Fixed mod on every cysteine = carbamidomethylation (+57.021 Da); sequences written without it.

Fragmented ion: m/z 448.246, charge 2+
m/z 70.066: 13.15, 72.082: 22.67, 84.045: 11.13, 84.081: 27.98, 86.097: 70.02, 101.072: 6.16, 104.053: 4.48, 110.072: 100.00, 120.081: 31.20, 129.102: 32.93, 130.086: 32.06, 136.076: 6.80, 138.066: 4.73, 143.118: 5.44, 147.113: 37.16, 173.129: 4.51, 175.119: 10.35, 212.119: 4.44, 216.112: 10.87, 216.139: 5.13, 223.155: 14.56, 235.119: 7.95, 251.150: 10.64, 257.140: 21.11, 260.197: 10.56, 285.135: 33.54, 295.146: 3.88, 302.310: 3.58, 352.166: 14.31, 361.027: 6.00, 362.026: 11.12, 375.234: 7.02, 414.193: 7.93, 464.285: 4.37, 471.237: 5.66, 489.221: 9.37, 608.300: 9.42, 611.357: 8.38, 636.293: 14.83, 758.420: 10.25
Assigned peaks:
y1	147.113
y2	260.197
y4	464.285
y5	611.357
y6	758.420
b2	285.135
b4	489.221
b5	636.293
y1-H2O	129.102
y1-NH3	130.086
b3-H2O	414.193
a2	257.140
a5	608.300
int. FF	295.146
int. FFG	352.166
K-NH3 immonium	84.081
L/I immonium	86.097
H immonium	110.072
F immonium	120.081
Candidates:
#1 HFFGFIK, probability 50%
#2 HFFGFLK, probability 50%
Mass alone cannot separate the I and L versions.

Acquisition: Sample origin: Giardia duodenalis assemblage B. Recorded for this sample: strain: WBC6; material: trophozoites; genotype: wild type (untransfected); medium: modified TYI-S-33. The protease here was trypsin. Mass spectrometer Q Exactive HF, fragmentation HCD.